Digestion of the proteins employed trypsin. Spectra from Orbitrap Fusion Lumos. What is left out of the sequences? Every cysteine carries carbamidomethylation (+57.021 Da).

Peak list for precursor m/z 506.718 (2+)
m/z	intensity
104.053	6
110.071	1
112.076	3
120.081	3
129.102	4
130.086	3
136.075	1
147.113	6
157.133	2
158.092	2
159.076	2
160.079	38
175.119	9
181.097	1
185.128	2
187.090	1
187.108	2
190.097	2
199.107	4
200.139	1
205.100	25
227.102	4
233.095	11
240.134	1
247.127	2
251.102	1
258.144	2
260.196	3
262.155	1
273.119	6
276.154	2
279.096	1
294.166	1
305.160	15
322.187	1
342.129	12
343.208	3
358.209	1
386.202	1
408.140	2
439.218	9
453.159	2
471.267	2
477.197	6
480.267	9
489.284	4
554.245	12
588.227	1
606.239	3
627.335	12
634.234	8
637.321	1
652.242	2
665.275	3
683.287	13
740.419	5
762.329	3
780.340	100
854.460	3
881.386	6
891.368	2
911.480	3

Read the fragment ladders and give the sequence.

Precursor record: m/z 506.718 | charge 2+ | neutral mass 1011.421 Da.

Take water plus a proton (19.018) as the start and read the y series from the C-terminus:
y1 147.113: +128.095 = K
y2 276.154: +129.041 = E
y3 439.218: +163.064 = Y
y4 554.245: +115.027 = D
y5 683.287: +129.042 = E
y6 780.340: +97.053 = P
y7 881.386: +101.046 = T
MH+ minus the last y ion: 131.04 = M

The spectrum is assigned to MTPEDYEK, calculated mass 1011.422 Da.

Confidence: very high, 99%
Matched peaks:
mz,ion
104.053,immonium M
129.102,y1-H2O
130.086,y1-NH3
136.075,immonium Y
147.113,y1
181.097,int(TP-H2O)
199.107,int(TP)
205.100,a2
227.102,int(PE)
233.095,b2
251.102,int(DY-CO)
258.144,y2-H2O
276.154,y2
279.096,int(DY)
342.129,int(PED)
408.140,int(EDY)
439.218,y3
554.245,y4
634.234,int(PEDYE)
665.275,y5-H2O
683.287,y5
762.329,y6-H2O
780.340,y6
881.386,y7
Probably mixed in: TGNLFHRPA, 2+, precursor 506.77. Ions: b2 159.076, y2 187.108, b3 273.119, y3 343.208, b4 386.202, y4 480.267, y5 627.335, y6 740.419, y7 854.460, y8 911.480